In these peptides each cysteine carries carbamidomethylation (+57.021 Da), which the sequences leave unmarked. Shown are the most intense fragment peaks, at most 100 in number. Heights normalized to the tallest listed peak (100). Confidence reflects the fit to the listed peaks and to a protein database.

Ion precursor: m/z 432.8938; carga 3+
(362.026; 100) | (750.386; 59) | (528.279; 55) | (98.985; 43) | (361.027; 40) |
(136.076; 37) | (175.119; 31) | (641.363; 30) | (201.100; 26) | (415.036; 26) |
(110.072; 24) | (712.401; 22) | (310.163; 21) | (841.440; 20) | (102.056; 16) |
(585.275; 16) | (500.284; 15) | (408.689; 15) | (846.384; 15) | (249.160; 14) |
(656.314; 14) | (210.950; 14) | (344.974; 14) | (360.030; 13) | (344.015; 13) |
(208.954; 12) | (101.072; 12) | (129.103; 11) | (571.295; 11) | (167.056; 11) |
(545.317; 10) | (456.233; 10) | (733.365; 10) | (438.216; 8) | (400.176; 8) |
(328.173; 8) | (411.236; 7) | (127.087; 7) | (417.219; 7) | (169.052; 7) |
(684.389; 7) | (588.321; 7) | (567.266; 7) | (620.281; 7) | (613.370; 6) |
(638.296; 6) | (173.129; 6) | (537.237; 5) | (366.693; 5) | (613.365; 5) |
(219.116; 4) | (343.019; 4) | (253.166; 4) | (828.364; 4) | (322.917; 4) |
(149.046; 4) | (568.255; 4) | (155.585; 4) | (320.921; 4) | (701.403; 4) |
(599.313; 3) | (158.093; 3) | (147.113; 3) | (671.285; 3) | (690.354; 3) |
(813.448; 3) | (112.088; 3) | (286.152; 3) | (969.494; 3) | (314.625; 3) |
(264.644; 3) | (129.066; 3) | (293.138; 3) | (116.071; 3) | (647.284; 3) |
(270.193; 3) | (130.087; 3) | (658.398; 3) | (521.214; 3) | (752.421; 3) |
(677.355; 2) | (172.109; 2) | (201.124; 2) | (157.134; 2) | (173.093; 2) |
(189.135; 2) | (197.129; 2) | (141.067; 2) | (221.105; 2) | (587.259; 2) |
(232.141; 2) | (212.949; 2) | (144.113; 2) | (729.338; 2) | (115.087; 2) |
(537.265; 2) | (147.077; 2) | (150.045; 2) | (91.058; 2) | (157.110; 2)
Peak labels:
  175.119 y1
  232.141 y2
  456.233 y4
  585.275 y5
  293.138 y5^2
  599.313 b5
  712.401 b6
  841.440 b7
  157.110 y1-H2O
  158.093 y1-NH3
  438.216 y4-H2O
  567.266 y5-H2O
  568.255 y5-NH3
  813.448 a7
  101.072 imm(Q)
  102.056 imm(E)
  110.072 imm(H)
  112.088 imm(R-NH3)
ID: DVKQQLESHGR
Reliability: probable, 90%
Other contenders: none
Mods: none
Theoretical neutral mass: 1295.6582 Da
Mass error: +1.0 ppm
Bond coverage: 5 of 10
Neutral mass: 1295.660 Da

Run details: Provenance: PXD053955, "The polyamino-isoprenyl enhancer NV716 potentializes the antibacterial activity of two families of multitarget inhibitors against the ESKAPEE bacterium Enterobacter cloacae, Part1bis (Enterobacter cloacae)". Taxon: Enterobacter cloacae. Sample conditions: strain: ATCC 23355; material: cell lysate; extract: streptavidin enrichment of click-labelled proteins. Protease for the digest: trypsin. For these measurements the instrument was Q Exactive Plus. Fragments with a clear isotope pattern were recalculated as singly charged ions.